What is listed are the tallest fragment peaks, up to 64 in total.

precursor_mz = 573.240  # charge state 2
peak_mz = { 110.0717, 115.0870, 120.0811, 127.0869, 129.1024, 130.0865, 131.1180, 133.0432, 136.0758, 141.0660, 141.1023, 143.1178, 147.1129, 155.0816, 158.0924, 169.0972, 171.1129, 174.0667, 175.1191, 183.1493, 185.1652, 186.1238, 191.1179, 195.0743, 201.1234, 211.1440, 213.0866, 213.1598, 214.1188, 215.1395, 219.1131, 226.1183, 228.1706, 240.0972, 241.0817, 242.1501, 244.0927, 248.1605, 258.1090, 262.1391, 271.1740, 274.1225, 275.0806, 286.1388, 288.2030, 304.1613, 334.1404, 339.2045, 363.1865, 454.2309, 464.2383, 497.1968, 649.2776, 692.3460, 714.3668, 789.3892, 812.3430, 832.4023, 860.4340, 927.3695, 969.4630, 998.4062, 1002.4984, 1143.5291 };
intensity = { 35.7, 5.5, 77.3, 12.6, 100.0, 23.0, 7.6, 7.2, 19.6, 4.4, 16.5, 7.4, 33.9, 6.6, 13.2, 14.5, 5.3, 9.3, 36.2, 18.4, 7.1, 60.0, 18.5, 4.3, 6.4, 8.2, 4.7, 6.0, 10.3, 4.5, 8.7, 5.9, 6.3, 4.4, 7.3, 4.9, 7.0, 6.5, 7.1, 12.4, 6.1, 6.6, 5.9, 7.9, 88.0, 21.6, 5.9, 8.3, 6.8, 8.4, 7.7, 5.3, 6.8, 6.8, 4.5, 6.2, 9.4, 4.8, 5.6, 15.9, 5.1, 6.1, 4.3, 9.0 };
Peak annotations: 175.1191 (y(1) +R), 304.1613 (y(2) +E), 649.2776 (y(5) +TED), 812.3430 (y(6) +Y), 927.3695 (y(7) +D), 998.4062 (y(8) +A), 219.1131 (b(2) +FA), 334.1404 (b(3) +D), 158.0924 (y(1)-NH3), 191.1179 (a(2)), 120.0811 (imm. F), 136.0758 (imm. Y)
Sequences that fit: {"FADYTEDER": "99%"}
Chemical formula: C49H68N12O20
Cleavages seen: 6 of 8
From protein: SFRICE_025813 (LOC118264679, A0A2H1W9H6)
Residues: 88-96
Precursor neutral mass: 1144.465 Da

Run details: The study covers Spodoptera frugiperda and Trichoplusia ni. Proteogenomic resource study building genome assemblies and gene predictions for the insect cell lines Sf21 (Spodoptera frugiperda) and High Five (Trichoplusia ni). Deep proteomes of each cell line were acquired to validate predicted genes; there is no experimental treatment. Sample details: strain: Sf21; material: cells; extract: tryptic peptides, high pH reversed-phase prefractionated; method: MaxQuant Andromeda peak list, HCD FTMS. Proteins were digested with trypsin. The peak lists were processed by MaxQuant, which moves fragments of known charge to their 1+ m/z.